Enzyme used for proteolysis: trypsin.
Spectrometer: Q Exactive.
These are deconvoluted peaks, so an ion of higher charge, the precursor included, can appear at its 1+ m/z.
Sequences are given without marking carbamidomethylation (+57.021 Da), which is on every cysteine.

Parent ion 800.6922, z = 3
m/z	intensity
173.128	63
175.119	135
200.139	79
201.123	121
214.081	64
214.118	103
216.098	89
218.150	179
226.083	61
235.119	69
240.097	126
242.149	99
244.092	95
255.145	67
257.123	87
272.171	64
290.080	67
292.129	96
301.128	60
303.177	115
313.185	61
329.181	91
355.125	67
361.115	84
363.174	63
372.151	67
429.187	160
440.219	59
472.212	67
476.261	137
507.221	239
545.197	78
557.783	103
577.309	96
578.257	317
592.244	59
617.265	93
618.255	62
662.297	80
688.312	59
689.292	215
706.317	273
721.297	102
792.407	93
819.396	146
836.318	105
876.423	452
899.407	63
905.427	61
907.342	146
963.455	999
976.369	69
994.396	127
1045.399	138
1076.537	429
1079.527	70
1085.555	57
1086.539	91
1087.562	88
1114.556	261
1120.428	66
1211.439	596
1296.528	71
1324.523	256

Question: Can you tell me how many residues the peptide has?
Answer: 21 residues long.

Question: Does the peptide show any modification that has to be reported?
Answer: No modification to report.

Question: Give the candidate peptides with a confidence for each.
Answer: YQHYEDASCGLLSGLQACEAK
Est. probability: 99%
Not ruled out: none close

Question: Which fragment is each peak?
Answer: y9 (963.455), b10 (1211.439), y8 (876.423), y10 (1076.537), y5 (578.257), y6 (706.317), b11 (1324.523), y4 (507.221), y6-NH3 (689.292), y2 (218.150), b3 (429.187), y7 (819.396), b8 (994.396), y2-NH3 (201.123), b6 (836.318), b5 (721.297), internal LQ (242.149), b2 (292.129), y3-H2O (329.181), internal ACE (361.115), y2-H2O (200.139), internal HYED (545.197), a11 (1296.528), b8-H2O (976.369), internal CE (290.080), internal LQA (313.185), internal HY (301.128), y6-H2O (688.312), b4 (592.244)

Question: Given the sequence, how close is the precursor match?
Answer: The computed m/z is 800.6913; the error is therefore +1.1 ppm.

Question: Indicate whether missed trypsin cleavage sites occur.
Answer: Zero missed sites.

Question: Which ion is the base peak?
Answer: The peak at m/z 963.455 belongs to y9, i.e. the last 9 residues (SGLQACEAK), charge 1+.

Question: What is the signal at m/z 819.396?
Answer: The signal at m/z 819.396 corresponds to y7, namely the last 7 residues (LQACEAK), charge 1+.